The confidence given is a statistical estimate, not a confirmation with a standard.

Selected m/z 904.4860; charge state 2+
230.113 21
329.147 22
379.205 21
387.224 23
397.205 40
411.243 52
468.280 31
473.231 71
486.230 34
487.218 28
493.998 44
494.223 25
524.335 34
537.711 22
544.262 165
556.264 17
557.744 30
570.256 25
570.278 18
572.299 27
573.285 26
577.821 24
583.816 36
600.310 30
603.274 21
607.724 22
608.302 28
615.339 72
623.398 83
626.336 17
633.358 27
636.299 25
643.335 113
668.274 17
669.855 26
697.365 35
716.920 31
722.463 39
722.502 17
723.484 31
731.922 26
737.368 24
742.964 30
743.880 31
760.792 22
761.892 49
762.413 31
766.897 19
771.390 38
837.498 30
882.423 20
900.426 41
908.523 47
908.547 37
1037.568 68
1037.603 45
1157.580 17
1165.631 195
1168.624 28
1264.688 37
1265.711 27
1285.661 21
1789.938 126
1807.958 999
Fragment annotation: y3 411.243 | y4 524.335 | y5 623.398 | y6 722.463 | y7 837.498 | y8 908.523 | y9 1037.568 | y10 1165.631 | y11 1264.688 | y12^2 697.365 | y13^2 761.892 | b5 544.262 | b6 643.335 | b7 771.390 | b8 900.426 | b4-H2O 397.205 | b8-H2O 882.423
Assignment: ATLEEVQEADVVLHVR
Conf.: confident
Cleavages seen: 11 of 15; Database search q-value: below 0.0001; Protein's organism: Caulobacter vibrioides; Measured neutral mass: 1806.957 Da; Stretches of unproven order: A1-L3, H14-R16

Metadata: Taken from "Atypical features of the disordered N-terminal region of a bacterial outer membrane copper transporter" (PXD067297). The sample comes from Caulobacter vibrioides NA1000. The sample: strain: NA1000; medium: PYE. Digestion of the proteins employed trypsin. Instrument: timsTOF Pro.